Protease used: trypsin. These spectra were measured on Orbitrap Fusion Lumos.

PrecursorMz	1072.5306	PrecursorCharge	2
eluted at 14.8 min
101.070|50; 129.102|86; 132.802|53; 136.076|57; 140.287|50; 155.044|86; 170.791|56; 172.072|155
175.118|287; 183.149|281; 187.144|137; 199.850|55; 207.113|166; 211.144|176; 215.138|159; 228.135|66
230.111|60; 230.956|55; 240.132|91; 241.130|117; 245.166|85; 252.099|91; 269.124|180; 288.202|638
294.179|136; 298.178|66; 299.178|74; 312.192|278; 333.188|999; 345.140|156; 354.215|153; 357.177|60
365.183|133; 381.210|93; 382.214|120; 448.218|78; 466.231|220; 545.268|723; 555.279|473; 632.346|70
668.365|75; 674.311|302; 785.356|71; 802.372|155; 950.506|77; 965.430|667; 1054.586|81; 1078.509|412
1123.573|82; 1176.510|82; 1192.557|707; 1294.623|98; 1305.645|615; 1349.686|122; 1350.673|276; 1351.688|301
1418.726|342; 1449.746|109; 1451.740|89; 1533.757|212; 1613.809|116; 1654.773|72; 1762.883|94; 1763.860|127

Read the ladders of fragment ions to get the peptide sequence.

Precursor m/z = 1072.5306, charge = 2+, neutral mass = 2143.047 Da.

y fragments, read from the C-terminus, starting with one water and one proton (19.018):
y1 175.118: +156.100 = R
y3 333.188: +158.070 = a gap that could be A + S, or G + T
y4 448.218: +115.030 = D
y5 545.268: +97.050 = P
y6 674.311: +129.043 = E
y7 802.372: +128.061 = Q
y8 965.430: +163.058 = Y
y9 1078.509: +113.079 = L/I
y10 1192.557: +114.048 = N
y11 1305.645: +113.088 = L/I
y12 1418.726: +113.081 = L/I
y13 1533.757: +115.031 = D
y15 1762.883: +229.126 = a gap that could be K + T, or Q + T
What remains between the final y ion and the whole peptide (MH+)? 381.17 = a stretch of undetermined residues

Start at 1.007 (a proton) and follow the b series from the N-terminus:
b2 172.072: +171.065 = a gap that could be G + N
b3 269.124: +97.052 = P
b4 382.214: +113.090 = L/I

Result: (171.065 Da)PL(229.126 Da)DLLNLYQEPD(158.070 Da)R, incomplete where a mass is shown. Mass does not tell L from I, so L stands for either.

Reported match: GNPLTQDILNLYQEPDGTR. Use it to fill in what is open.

Gap 171.065 -> GN (171.064)
Gap 229.126 -> TQ (229.106)
Gap 158.070 -> GT (158.069)
Peptide mass: 2143.055 Da (calculated).

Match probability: 99%
Peak assignments:
ion	m/z
Imm-Q	101.07
Imm-Y	136.08
b2-NH3	155.04
b2	172.07
y1	175.12
int(PL-CO)	183.15
int(LT-CO)	187.14
int(PL)	211.14
int(LT)	215.14
int(LN)	228.14
int(TQ)	230.11
a3	241.13
b3-NH3	252.10
b3	269.12
int(PLT-H2O)	294.18
int(PLT)	312.19
y3	333.19
int(TQD)	345.14
a4	354.22
int(QDI)	357.18
b4-NH3	365.18
b4	382.21
y4	448.22
b5-NH3	466.23
y5	545.27
int(PLTQD)	555.28
int(PLTQDI)	668.37
y6	674.31
y7	802.37
y8	965.43
y9	1078.51
y10	1192.56
y11	1305.65
y12	1418.73
y13	1533.76
y15	1762.88